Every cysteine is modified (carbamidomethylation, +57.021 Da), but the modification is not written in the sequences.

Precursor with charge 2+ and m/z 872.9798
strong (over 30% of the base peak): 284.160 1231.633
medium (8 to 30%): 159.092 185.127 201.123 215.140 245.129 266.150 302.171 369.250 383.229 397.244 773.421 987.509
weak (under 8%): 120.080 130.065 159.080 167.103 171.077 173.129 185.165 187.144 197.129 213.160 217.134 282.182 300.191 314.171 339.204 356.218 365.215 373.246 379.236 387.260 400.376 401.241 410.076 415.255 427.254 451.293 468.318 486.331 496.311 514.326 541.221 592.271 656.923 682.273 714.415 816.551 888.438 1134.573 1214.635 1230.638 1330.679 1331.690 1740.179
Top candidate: LTSLVPFVDAFQLER(+10.01), probability 0.99
Modified residues: a heavy SILAC label on R15 | Chemical formula: C75[13C]6H127N15[15N]4O23 | Precursor mass error: +0.9 ppm | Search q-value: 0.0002 | Source protein: Eukaryotic translation initiation factor 3 subunit A (EIF3A, Q14152) | Organism: Homo sapiens | Precursor neutral mass: 1743.945 Da
Peak identities: 120.080 imm F, 173.129 int(SL-CO), 185.127 y1, 185.165 int(LV-CO), 187.144 a2, 197.129 b2-H2O, 201.123 int(SL), 213.160 int(LV), 215.140 b2, 217.134 int(PF-CO), 245.129 int(PF), 282.182 int(SLV-H2O), 284.160 b3-H2O, 300.191 int(SLV), 302.171 b3, 314.171 y2, 387.260 a4, 397.244 b4-H2O, 401.241 int(TSLV), 415.255 b4, 427.254 y3, 486.331 a5, 496.311 b5-H2O, 514.326 b5, 773.421 y6, 888.438 y7, 987.509 y8, 1134.573 y9, 1231.633 y10

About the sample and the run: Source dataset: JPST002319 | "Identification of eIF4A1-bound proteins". The sample was prepared from Homo sapiens. The sample: strain: HEK293; material: cells; extract: streptavidin pulldown; silac mix: light naive cells vs heavy SBP-tagged eIF4A1-expressing cells. For digestion, trypsin was used. The instrument was Q Exactive.